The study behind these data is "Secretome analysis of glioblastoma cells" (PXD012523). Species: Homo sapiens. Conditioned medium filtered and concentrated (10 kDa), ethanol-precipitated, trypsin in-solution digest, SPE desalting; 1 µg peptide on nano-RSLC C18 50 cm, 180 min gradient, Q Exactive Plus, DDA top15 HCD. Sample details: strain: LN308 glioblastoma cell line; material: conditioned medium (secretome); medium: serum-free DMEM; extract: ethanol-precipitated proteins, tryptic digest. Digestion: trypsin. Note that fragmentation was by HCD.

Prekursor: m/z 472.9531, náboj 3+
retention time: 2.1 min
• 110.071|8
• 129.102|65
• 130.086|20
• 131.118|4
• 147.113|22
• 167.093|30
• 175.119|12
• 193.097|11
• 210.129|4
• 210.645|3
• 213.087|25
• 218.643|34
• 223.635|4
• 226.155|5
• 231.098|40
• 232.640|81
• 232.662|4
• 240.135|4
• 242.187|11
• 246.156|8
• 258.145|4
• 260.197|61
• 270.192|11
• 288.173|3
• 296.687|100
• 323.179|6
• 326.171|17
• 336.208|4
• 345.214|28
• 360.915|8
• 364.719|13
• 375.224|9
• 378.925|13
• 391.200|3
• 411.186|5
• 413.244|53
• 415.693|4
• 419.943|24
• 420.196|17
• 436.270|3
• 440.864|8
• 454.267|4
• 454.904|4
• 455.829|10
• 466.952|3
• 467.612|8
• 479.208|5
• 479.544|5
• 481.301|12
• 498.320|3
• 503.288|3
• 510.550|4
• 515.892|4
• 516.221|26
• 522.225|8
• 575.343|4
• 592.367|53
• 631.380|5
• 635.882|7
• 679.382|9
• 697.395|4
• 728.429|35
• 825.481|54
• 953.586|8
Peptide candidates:
1. RLH(+57.02)KPPKVQEK | medium, 75%
2. (+57.02)-RLHKPPKVQEK | very low, 10%
Protein: Alpha-actinin-1 (ACTN1, P12814)
Protein positions: 321-331
Taxon: Homo sapiens
Neutral mass: 1415.837 Da
Fragment ions for the leading candidate: 110.071 -> Imm-H, 129.102 -> y_1-H2O, 130.086 -> y_1-NH3, 147.113 -> y_1, 223.635 -> b_3-H2O^2+, 226.155 -> int. KP, 232.640 -> b_3^2+, 258.145 -> y_2-H2O, 270.192 -> b_2, 288.173 -> b_4-NH3^2+, 296.687 -> b_4^2+, 336.208 -> b_5-H2O^2+, 345.214 -> b_5^2+, 364.719 -> y_6^2+, 413.244 -> y_7^2+, 466.952 -> precursor-H2O^3+, 498.320 -> b_8-H2O^2+, 575.343 -> b_4-NH3, 592.367 -> b_4, 631.380 -> y_5, 728.429 -> y_6, 825.481 -> y_7, 953.586 -> y_8